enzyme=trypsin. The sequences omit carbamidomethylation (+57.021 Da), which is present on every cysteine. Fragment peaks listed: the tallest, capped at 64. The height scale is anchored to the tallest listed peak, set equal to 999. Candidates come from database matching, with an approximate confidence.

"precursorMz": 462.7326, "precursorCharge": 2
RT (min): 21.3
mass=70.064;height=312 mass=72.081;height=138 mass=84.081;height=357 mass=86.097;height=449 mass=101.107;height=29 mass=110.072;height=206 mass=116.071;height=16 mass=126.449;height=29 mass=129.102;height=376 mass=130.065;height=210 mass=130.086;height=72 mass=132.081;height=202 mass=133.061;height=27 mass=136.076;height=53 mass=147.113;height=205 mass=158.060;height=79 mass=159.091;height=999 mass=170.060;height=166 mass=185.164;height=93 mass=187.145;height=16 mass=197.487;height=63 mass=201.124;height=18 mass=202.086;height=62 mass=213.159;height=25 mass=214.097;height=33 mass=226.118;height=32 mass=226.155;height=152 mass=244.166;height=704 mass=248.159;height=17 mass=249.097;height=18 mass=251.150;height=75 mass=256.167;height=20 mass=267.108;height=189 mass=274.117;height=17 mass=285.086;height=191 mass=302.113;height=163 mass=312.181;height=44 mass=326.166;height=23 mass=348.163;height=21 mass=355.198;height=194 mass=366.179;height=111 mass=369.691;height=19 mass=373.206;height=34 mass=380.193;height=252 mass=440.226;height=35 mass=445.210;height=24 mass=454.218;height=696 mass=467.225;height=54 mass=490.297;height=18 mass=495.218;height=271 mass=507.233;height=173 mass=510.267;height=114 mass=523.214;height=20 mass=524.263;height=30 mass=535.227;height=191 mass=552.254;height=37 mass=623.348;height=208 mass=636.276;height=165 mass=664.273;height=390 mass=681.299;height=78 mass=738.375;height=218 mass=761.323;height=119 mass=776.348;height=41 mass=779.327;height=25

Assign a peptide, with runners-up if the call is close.
WDLHEPK (prob. 99%)

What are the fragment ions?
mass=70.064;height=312 [imm. P] mass=72.081;height=138 [?] mass=84.081;height=357 [imm. K-NH3] mass=86.097;height=449 [imm. L/I] mass=101.107;height=29 [imm. K] mass=110.072;height=206 [imm. H] mass=116.071;height=16 [?] mass=126.449;height=29 [?] mass=129.102;height=376 [y1-H2O] mass=130.065;height=210 [?] mass=130.086;height=72 [y1-NH3] mass=132.081;height=202 [?] mass=133.061;height=27 [?] mass=136.076;height=53 [?] mass=147.113;height=205 [y1] mass=158.060;height=79 [?] mass=159.091;height=999 [imm. W] mass=170.060;height=166 [?] mass=185.164;height=93 [?] mass=187.145;height=16 [?] mass=197.487;height=63 [?] mass=201.124;height=18 [?] mass=202.086;height=62 [?] mass=213.159;height=25 [?] mass=214.097;height=33 [?] mass=226.118;height=32 [?] mass=226.155;height=152 [y2-H2O] mass=244.166;height=704 [y2] mass=248.159;height=17 [?] mass=249.097;height=18 [HE-H2O internal] mass=251.150;height=75 [LH internal] mass=256.167;height=20 [?] mass=267.108;height=189 [HE internal] mass=274.117;height=17 [a2] mass=285.086;height=191 [?] mass=302.113;height=163 [b2] mass=312.181;height=44 [y5++] mass=326.166;height=23 [?] mass=348.163;height=21 [?] mass=355.198;height=194 [y3-H2O] mass=366.179;height=111 [DLH internal] mass=369.691;height=19 [y6++] mass=373.206;height=34 [y3] mass=380.193;height=252 [LHE internal] mass=440.226;height=35 [?] mass=445.210;height=24 [?] mass=454.218;height=696 [parent-NH3++] mass=467.225;height=54 [?] mass=490.297;height=18 [?] mass=495.218;height=271 [DLHE internal] mass=507.233;height=173 [?] mass=510.267;height=114 [y4] mass=523.214;height=20 [?] mass=524.263;height=30 [a4] mass=535.227;height=191 [?] mass=552.254;height=37 [b4] mass=623.348;height=208 [y5] mass=636.276;height=165 [?] mass=664.273;height=390 [?] mass=681.299;height=78 [b5] mass=738.375;height=218 [y6] mass=761.323;height=119 [?] mass=776.348;height=41 [?] mass=779.327;height=25 [?]

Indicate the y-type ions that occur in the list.
y1, y2, y3, y4, y5 and y6.

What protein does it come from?
Glutaminase A (SMACR_02525, A0A8S8ZQD4), residues 175 to 181.